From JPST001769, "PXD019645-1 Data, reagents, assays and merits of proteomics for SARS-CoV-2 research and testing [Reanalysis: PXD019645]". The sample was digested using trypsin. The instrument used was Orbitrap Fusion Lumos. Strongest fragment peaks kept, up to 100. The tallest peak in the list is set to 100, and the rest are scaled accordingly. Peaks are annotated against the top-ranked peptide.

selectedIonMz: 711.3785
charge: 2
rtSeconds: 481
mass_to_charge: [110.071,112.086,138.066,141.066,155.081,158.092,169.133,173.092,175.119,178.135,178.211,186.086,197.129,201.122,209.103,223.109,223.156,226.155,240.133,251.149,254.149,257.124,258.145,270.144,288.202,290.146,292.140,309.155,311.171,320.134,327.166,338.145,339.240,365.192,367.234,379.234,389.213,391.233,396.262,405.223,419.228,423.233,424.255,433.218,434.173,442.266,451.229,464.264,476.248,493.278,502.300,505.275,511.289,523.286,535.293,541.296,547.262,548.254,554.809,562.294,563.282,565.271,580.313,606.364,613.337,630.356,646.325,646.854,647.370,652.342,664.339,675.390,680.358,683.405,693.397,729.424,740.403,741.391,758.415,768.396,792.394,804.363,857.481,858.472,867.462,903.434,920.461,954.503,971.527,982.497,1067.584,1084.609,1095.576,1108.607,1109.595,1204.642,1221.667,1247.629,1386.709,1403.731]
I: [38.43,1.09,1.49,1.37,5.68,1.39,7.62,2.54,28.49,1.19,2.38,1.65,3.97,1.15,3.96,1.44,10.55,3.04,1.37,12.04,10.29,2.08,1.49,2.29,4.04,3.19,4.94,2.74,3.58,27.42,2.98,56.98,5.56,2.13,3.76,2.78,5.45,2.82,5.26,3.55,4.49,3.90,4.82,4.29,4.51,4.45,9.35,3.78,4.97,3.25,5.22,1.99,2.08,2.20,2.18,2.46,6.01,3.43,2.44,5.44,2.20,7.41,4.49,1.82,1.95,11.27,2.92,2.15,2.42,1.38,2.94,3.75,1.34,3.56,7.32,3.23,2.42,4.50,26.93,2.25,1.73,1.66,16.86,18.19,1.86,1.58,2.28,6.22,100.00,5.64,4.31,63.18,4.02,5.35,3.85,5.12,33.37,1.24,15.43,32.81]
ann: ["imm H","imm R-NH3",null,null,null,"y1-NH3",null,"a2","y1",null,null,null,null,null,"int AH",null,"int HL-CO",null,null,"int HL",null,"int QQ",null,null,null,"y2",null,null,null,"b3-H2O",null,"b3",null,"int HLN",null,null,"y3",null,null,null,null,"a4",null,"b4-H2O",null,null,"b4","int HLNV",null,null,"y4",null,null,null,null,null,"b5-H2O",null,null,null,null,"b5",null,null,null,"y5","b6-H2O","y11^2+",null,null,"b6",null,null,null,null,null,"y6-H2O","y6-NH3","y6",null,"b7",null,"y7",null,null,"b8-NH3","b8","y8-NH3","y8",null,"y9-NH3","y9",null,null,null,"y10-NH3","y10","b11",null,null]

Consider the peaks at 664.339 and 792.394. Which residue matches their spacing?
Gap: 128.055 | Match: glutamine (Q) | Residue mass: 128.059

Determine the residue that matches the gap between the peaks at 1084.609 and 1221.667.
gap=137.058; residue=histidine (H); residue mass=137.059

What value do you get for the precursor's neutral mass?
Neutral mass: 1420.742 Da; formula: (m/z − 1.00728) × 2.

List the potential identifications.
EAHLNVQQIVDR, probability 0.99

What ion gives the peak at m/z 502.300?
The ion at m/z 502.300 is y4, corresponding to the last 4 residues (IVDR), charge 1+.

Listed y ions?
y1, y2, y3, y4, y5, y6, y7, y8, y9, y10 and y11.